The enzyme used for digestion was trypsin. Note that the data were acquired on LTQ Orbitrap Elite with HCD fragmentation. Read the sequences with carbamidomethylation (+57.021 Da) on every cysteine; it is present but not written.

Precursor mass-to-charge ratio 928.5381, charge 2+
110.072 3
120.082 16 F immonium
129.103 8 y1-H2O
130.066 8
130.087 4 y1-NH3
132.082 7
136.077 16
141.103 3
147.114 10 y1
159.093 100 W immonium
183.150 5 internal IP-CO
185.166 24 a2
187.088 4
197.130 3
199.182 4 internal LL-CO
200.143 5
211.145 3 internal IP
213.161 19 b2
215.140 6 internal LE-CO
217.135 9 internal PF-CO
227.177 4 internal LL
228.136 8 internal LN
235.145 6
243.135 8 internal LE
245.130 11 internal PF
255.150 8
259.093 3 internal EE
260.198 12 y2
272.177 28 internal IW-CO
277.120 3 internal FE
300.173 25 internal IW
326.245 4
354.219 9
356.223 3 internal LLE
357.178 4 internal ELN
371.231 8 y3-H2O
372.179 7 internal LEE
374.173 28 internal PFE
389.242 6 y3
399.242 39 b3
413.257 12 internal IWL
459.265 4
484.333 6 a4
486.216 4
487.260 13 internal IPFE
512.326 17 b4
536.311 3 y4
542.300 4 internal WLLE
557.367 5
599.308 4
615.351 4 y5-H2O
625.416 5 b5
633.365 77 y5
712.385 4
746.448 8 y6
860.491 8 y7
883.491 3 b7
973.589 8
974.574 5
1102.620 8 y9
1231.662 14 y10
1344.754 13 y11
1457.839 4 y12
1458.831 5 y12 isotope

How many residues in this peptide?
The peptide is 15 residues long.

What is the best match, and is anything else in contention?
VIWLLEELNIPFELK (99%)

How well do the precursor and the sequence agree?
A theoretical m/z of 928.5320 puts the error at +6.5 ppm.

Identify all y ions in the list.
y1, y2, y3, y4, y5, y6, y7, y9, y10, y11 and y12.

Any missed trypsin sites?
There are none.

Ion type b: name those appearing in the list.
b2, b3, b4, b5 and b7.